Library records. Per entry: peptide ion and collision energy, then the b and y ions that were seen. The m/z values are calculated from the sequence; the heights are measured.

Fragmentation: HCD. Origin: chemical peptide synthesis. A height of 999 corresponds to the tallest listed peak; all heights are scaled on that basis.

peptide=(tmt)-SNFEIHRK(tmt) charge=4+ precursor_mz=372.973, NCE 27
223.817	10	y3+++
261.511	50	y4+++
266.692	40	y2++
317.202	180	b1
335.222	420	y3++
353.548	50	y6+++
376.276	90	y1
391.764	999	y4++
431.245	589	b2
456.285	669	y5++
529.819	110	y6++
578.314	170	b3
707.356	50	b4

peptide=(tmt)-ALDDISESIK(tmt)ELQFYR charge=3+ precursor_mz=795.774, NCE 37
175.119	543	y1
301.207	423	b1
338.182	98	y2
414.291	206	b2
485.251	119	y3
529.318	586	b3
606.851	119	y7++
613.309	119	y4
644.345	999	b4
663.393	87	y8++
706.909	391	y9++
726.393	293	y5
757.429	271	b5
765.943	228	b10++
771.430	98	y10++
814.946	185	y11++
830.464	467	b11++
844.461	141	b6
855.436	152	y6
871.488	597	y12++
887.006	217	b12++
929.001	348	y13++
951.035	358	b13++
973.504	163	b7
986.515	174	y14++
1024.569	152	b14++
1043.057	195	y15++
1060.536	119	b8
1106.101	304	b15++
1173.620	43	b9
1212.694	98	y7
1325.778	22	y8
1412.810	54	y9
1541.853	22	y10
1628.885	43	y11
1741.969	11	y12

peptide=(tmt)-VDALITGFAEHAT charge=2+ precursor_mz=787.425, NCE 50
328.162	40	y3
329.239	190	b1
444.266	999	b2
515.303	879	b3
628.387	799	b4
741.471	170	b5
842.518	50	b6
899.540	90	b7
1046.608	10	b8

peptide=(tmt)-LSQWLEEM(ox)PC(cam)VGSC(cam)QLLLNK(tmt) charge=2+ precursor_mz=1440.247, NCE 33
343.254	310	b1
376.276	619	y1
430.286	220	b2
490.319	849	y2
558.345	589	b3
603.403	759	y3
716.487	490	y4
744.424	809	b4
809.436	60	y12++
829.571	210	y5
857.508	809	b5
957.629	140	y6
986.551	799	b6
1115.593	999	b7
1117.660	200	y7
1204.692	110	y8
1261.714	579	y9
1262.629	629	b8
1360.782	90	y10
1617.865	529	y12

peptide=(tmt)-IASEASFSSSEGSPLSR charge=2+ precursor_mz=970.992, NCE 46
175.119	759	y1
262.151	170	y2
343.254	999	b1
375.235	30	y3
414.291	599	b2
472.288	330	y4
501.323	410	b3
559.320	70	y5
616.341	330	y6
630.366	649	b4
701.403	420	b5
745.384	40	y7
788.435	380	b6
832.416	50	y8
919.448	40	y9
935.504	60	b7
1006.480	40	y10
1022.536	50	b8
1109.568	10	b9
1153.548	20	y11
1240.580	20	y12
1311.618	30	y13

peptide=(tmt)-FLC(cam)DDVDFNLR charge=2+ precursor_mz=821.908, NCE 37
175.119	360	y1
288.203	80	y2
377.239	440	b1
402.246	50	y3
490.323	230	b2
549.314	999	y4
650.353	100	b3
664.341	70	y5
763.410	390	y6
765.380	260	b4
878.437	300	y7
880.407	569	b5
979.476	100	b6
993.464	70	y8
1094.503	559	b7
1153.494	160	y9
1241.571	60	b8
1266.578	200	y10
1355.614	90	b9

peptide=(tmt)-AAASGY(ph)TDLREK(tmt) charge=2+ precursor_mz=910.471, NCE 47
301.207	999	b1
372.244	829	b2
376.276	380	y1
443.282	410	b3
505.318	240	y2
530.314	180	b4
587.335	190	b5
661.419	70	y3
774.503	729	y4
830.365	40	b6
889.530	20	y5
1046.439	90	b8

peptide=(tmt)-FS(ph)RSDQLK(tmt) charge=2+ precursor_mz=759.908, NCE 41
376.276	999	y1
377.239	350	b1
488.293	150	y6++
489.360	270	y2
617.418	779	y3
732.445	310	y4
819.477	280	y5
975.578	60	y6

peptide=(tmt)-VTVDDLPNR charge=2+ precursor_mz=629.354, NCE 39
175.119	290	y1
289.162	20	y2
329.239	270	b1
386.215	170	y3
430.286	140	b2
465.238	20	y8++
499.299	999	y4
529.355	70	b3
614.326	240	y5
644.382	200	b4
729.353	30	y6
759.409	629	b5
828.421	20	y7
872.493	100	b6
929.469	80	y8

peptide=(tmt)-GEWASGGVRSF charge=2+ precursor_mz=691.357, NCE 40
166.086	270	y1
253.118	260	y2
287.192	360	b1
409.219	90	y3
416.234	999	b2
508.288	60	y4
565.309	330	y5
602.314	569	b3
608.817	110	b10++
622.331	180	y6
673.351	589	b4
709.363	220	y7
760.383	260	b5
780.400	250	y8
817.404	250	b6
874.426	949	b7
966.479	360	y9
973.494	180	b8
1095.522	80	y10

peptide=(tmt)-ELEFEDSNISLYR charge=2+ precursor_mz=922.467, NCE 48
175.119	559	y1
338.182	120	y2
359.213	999	b1
451.266	60	y3
472.297	330	b2
538.298	70	y4
601.339	679	b3
651.382	30	y5
748.408	230	b4
765.425	20	y6
852.457	120	y7
877.450	110	b5
967.484	10	y8
992.477	190	b6
1079.509	40	b7
1193.552	30	b8

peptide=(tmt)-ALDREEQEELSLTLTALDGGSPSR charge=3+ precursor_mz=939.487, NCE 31
175.119	70	y1
262.151	20	y2
301.207	40	b1
343.213	30	b4++
359.204	140	y3
407.735	50	b5++
414.291	40	b2
446.236	70	y4
472.256	170	b6++
503.257	50	y5
529.318	170	b3
536.285	50	b7++
560.279	999	y6
587.807	20	y12++
600.807	190	b8++
665.328	549	b9++
675.306	380	y7
721.870	480	b10++
765.386	679	b11++
788.390	420	y8
814.462	20	b5
821.928	490	b12++
859.427	490	y9
872.452	879	b13++
873.449	70	y17++
928.994	370	b14++
960.474	799	y10
979.518	460	b15++
1015.036	250	b16++
1071.563	180	b7
1073.559	440	y11
1129.092	809	b18++
1144.572	180	y21++
1157.602	60	b19++
1174.606	569	y12
1186.113	120	b20++
1200.606	40	b8
1229.629	150	b21++
1258.627	40	y23++
1287.690	160	y13
1329.648	180	b9
1374.722	220	y14
1442.732	70	b10
1487.806	90	y15
1529.765	60	b11
1642.849	40	b12

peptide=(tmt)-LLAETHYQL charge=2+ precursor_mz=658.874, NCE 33
132.102	10	y1
260.160	90	y2
343.254	70	b1
423.224	60	y3
447.766	999	b6++
456.338	60	b2
527.375	80	b3
529.298	450	b7++
560.283	50	y4
593.327	529	b8++
656.418	330	b4
661.330	40	y5
757.466	679	b5
894.525	230	b6
974.494	10	y8
1057.588	60	b7